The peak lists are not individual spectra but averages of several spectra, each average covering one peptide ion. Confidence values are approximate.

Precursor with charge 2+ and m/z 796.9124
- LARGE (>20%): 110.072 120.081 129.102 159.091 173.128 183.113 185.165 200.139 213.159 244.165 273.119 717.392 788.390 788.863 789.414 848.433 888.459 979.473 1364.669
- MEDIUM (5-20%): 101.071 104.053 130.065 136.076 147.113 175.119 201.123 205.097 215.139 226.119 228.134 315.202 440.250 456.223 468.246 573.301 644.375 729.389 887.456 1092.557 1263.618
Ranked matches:
1. VITGNLM[+15.9949]MPGFTAPK - 85%
Chemical formula: C71H117N17O20S2
Monoisotopic mass: 1591.8102 Da
Bond coverage: 6 of 14
Organism: Escherichia coli
Residues the ladder does not order: V1-I2, T3-M7, P9-T12
Peak assignments:
* 147.113 = y1
* 244.165 = y2
* 315.202 = y3
* 717.392 = y7
* 848.433 = y8
* 213.159 = b2
* 129.102 = y1-H2O
* 468.246 = b5-NH3
* 185.165 = a2
* 788.390 = prec-NH3 2+
* 200.139 = NL-CO internal
* 205.097 = GF internal
* 215.139 = IT internal
* 228.134 = NL internal
* 273.119 = TGN internal
* 104.053 = imm. M
* 120.081 = imm. F

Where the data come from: The sample is from Escherichia coli. Fragmentation technique: HCD.